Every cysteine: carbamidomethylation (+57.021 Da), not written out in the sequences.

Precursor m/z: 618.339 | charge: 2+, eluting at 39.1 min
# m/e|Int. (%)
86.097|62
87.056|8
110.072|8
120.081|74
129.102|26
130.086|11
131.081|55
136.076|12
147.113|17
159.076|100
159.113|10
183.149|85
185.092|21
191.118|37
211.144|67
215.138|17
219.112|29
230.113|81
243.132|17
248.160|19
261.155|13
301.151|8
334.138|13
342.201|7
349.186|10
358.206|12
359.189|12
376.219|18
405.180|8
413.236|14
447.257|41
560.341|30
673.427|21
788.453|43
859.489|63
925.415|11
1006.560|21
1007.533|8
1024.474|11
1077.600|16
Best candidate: SAAFADILAQTK
Confidence in the match: 0.99
Competing matches: none
Modified residues: none | Monoisotopic mass: 1234.6558 Da | Backbone bonds with an ion: 10 of 11 | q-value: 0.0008 | Source protein: Phosphoserine aminotransferase (serC, E6MGE5) | Protein's organism: Pseudoramibacter alactolyticus | Precursor neutral mass: 1234.663 Da
Fragment matches:
ion	m/z
imm(L/I)	86.097
imm(F)	120.081
y1-H2O	129.102
y1-NH3	130.086
a2	131.081
y1	147.113
b2	159.076
int. AF-CO	191.118
int. AF	219.112
b3	230.113
y2	248.160
int. AQT	301.151
int. FAD	334.138
int. DIL	342.201
y3-H2O	358.206
y3-NH3	359.189
y3	376.219
int. AFAD	405.180
int. ADIL	413.236
y4	447.257
y5	560.341
y6	673.427
y7	788.453
y8	859.489
y9	1006.560
y10	1077.600

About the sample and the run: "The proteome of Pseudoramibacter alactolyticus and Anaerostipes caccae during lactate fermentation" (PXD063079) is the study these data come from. The study covers Anaerostipes caccae and Pseudoramibacter alactolyticus. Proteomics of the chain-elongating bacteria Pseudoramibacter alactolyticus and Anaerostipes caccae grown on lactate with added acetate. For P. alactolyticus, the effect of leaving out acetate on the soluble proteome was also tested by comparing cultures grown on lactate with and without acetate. Recorded for this sample: material: cells; time: mid-exponential phase. The digest was prepared with trypsin. Acquisition details: instrument Q Exactive, fragmentation HCD.